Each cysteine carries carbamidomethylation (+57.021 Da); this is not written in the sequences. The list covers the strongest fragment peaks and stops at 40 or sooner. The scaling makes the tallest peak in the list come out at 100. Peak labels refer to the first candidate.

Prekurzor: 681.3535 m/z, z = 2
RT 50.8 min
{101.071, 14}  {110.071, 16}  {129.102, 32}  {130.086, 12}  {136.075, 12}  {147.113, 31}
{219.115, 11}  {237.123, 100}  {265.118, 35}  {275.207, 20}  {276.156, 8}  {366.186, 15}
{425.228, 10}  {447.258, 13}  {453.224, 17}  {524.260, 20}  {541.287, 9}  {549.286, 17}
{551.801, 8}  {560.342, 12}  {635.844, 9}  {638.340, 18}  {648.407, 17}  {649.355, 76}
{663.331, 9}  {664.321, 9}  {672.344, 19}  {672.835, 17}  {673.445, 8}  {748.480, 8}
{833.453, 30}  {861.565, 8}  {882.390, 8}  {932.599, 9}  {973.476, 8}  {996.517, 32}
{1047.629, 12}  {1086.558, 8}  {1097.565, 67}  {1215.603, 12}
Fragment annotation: 147.11 y1; 276.16 y2; 973.48 b8; 1086.56 b9; 1215.60 b10; 129.10 y1-18; 130.09 y1-17; 219.12 a2; 649.36 precursor-64^2
Leading candidate: M[+15.9949]VVDRLENLEK, probability 90%
Modifications: oxidation on M1 | Molecular formula: C57H100N16O20S | Share of listed intensity explained: 25% | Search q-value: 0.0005 | Measured neutral mass: 1360.692 Da | Stretches of unproven order: M1-N8
Another precursor seems to contribute: TYTYCILGDKK (2+, m/z 681.34): 265.12 b2; 275.21 y2; 447.26 y4; 560.34 y5; 833.45 y7; 996.52 y8; 1097.57 y9

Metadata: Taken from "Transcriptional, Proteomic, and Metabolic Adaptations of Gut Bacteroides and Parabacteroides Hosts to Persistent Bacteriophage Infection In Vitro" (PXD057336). Digestion enzyme: trypsin. Instrument: Orbitrap Exploris 480; fragmentation: HCD.